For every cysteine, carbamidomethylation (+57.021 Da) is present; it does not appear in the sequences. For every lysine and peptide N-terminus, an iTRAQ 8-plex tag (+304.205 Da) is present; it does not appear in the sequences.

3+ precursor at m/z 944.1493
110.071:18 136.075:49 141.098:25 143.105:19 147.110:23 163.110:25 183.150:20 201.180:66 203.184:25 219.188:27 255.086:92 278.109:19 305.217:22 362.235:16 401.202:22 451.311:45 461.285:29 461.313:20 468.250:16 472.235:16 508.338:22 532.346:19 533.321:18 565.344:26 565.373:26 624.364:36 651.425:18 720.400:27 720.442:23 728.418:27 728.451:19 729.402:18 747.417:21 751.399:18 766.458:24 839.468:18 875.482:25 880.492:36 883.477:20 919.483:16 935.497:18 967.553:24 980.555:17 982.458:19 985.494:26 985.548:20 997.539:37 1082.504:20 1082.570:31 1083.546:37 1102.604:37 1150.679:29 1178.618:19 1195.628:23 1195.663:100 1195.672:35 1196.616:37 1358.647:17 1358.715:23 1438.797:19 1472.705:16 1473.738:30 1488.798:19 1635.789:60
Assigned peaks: 136.075 Y immonium, 362.235 b1, 451.311 y1, 624.364 b3, 728.418 y3, 839.468 y4-NH3, 880.492 b5, 1178.618 b8-NH3, 1195.628 b8, 1195.663 y7, 1358.715 b9, 1472.705 b10, 1635.789 b11
Proposed peptide: GVYQQSDIYNYPIEQYNK, probability 99%
Precursor error: -6.1 ppm
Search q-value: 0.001
Neutral mass: 2829.426 Da

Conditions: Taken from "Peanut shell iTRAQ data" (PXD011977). Origin (species): Arachis hypogaea. The sample: run type: fraction series; material: shell; extract: high-pH reversed-phase peptide fraction; itraq channels: mixed treatment conditions. Proteins were proteolysed with trypsin. Spectrometer: TripleTOF 5600.